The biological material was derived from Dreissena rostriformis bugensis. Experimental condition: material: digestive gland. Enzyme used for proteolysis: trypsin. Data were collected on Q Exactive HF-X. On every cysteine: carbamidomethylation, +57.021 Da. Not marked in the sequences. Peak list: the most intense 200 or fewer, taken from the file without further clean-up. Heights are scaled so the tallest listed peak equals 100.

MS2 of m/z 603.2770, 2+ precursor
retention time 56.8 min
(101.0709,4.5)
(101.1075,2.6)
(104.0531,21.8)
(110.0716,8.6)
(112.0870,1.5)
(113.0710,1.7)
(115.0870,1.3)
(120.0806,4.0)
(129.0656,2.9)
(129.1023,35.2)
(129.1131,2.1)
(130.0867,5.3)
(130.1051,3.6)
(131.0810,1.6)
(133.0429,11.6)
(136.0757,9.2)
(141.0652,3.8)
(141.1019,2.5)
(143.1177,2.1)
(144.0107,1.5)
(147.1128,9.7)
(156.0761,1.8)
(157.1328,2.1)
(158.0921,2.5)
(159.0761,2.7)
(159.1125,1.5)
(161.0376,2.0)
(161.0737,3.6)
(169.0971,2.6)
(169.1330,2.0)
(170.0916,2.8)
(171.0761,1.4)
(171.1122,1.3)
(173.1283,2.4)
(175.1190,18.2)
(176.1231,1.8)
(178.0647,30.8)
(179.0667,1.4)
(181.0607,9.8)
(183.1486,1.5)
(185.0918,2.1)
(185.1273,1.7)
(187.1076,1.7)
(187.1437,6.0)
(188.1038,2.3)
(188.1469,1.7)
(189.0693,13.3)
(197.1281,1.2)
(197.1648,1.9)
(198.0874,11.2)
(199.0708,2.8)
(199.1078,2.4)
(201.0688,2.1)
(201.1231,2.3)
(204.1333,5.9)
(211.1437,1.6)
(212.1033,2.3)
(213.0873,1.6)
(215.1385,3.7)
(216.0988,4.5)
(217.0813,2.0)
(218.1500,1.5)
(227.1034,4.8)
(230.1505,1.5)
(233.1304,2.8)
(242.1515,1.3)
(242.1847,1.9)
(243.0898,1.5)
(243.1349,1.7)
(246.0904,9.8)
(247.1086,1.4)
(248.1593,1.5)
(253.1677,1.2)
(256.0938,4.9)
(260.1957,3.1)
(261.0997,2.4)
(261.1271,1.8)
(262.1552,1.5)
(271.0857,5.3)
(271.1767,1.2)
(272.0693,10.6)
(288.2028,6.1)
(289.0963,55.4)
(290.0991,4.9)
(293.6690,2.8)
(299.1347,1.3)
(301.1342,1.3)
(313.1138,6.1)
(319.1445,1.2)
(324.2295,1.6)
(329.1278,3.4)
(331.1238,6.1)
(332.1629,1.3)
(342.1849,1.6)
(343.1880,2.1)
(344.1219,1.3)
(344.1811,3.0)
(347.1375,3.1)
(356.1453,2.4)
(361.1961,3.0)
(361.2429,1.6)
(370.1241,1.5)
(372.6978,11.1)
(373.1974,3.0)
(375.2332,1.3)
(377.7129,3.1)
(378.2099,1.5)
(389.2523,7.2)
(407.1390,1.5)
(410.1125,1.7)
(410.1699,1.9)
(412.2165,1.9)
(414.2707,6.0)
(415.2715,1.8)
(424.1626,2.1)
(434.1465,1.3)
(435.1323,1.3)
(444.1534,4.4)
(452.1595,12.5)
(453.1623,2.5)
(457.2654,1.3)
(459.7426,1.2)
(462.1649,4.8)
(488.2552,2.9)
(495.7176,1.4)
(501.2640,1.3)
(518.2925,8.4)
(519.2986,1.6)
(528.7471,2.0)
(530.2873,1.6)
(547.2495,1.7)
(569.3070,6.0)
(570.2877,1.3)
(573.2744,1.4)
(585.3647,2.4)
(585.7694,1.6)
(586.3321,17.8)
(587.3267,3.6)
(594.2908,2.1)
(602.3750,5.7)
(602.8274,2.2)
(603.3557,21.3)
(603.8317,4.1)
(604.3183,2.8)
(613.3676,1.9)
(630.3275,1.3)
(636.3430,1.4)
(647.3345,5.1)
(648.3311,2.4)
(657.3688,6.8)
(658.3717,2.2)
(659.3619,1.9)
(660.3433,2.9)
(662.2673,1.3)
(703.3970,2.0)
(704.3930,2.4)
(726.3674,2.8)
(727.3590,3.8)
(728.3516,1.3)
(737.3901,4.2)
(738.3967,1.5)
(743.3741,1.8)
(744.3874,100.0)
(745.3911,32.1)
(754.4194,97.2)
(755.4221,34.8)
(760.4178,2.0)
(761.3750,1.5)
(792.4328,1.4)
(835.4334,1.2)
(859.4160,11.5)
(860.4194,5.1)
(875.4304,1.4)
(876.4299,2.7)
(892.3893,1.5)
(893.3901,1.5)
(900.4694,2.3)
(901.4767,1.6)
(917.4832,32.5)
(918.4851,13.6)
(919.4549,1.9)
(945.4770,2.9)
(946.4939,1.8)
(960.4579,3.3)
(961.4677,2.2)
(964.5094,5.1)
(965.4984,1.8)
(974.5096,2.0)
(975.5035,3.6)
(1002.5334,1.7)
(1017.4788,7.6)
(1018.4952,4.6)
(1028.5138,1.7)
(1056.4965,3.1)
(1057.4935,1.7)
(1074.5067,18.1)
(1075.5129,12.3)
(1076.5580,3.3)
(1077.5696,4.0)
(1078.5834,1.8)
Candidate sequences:
1. MGGTDPEETLR (prob. 99%)
PTMs: none
Error: +0.0 ppm
Bonds covered: 10 of 10
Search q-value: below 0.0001
From protein: EF-hand domain-containing protein (DPMN_165313, A0A9D4EWM5)
Location: 86-96
Fragment ions:
104.05 → imm. M
112.09 → imm. R-NH3
129.11 → imm. R
158.09 → y1-NH3
161.07 → a2
175.12 → y1
176.12 → y1+i
189.07 → b2
198.09 → int(GGT-H2O)
216.10 → int(GGT)
246.09 → b3
271.18 → y2-NH3
288.20 → y2
319.14 → a4
329.13 → b4-H2O
331.12 → int(GGTD)
344.18 → int(ETL)
347.14 → b4
356.15 → int(PEE)
372.70 → y6^2
373.20 → y6^2+i
389.25 → y3
444.15 → b5-H2O
462.16 → b5
501.26 → y4-NH3
518.29 → y4
519.30 → y4+i
528.75 → y10-H2O^2
647.33 → y5
727.36 → y6-NH3
744.39 → y6
745.39 → y6+i
859.42 → y7
860.42 → y7+i
960.46 → y8
961.47 → y8+i
1017.48 → y9
1056.50 → y10-H2O
1057.49 → y10-H2O+i
1074.51 → y10
1075.51 → y10+i
Likely co-fragmented peptide: CQYPAPNSLR, charge 2, m/z 603.29; its peaks: b2 289.10, y3 375.23, b3 452.16, y5 586.33, y6 657.37, y7 754.42, y8 917.48